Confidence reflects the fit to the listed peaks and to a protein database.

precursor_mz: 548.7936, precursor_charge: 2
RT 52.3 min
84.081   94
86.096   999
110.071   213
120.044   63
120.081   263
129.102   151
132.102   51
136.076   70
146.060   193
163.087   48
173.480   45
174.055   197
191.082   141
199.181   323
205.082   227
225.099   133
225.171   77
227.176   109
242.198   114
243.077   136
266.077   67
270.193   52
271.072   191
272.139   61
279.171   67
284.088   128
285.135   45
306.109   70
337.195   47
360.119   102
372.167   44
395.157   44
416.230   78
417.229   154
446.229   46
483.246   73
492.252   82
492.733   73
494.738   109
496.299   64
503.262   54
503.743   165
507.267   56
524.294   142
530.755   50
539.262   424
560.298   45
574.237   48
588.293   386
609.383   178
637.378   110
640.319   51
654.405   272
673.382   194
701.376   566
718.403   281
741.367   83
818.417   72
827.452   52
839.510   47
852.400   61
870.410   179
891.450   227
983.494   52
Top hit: LLETHSHFL
Estimated confidence: 99%
Modified residues: none; Theoretical neutral mass: 1095.5713 Da; Mass error: +1.2 ppm; Bonds covered: 8 of 8; From protein: Rho guanine nucleotide exchange factor 18 (ARHGEF18, Q6ZSZ5); Location: 498-506; Organism: Homo sapiens; Measured neutral mass: 1095.573 Da; Order not shown by the fragments: none
Interpreted peaks: 86.096 = Imm-L/I, 199.181 = a2, 120.081 = Imm-F, 110.071 = Imm-H, 870.410 = y7, 227.176 = b2, 741.367 = y6, 492.252 = y8²⁺, 416.230 = y3, 483.246 = b8²⁺, 818.417 = b7, 279.171 = y2, 852.400 = y7-H2O, 503.262 = y4, 983.494 = y8, 132.102 = y1, 640.319 = y5, 372.167 = internal SHF

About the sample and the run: The sample comes from Homo sapiens. Recorded for this sample: run type: fraction series; strain: SK-N-MC expressing HLA-A*02:01; material: cells; health: Ewing sarcoma; treatment: interferon gamma; dose: 100 IU/mL; time: 24 h; extract: HLA class I peptides (bb7.2 immunoprecipitation); fraction: 1. No enzymatic digestion preceded the measurement of these peptides. The measurements used Orbitrap Fusion as the mass spectrometer and HCD for fragmentation.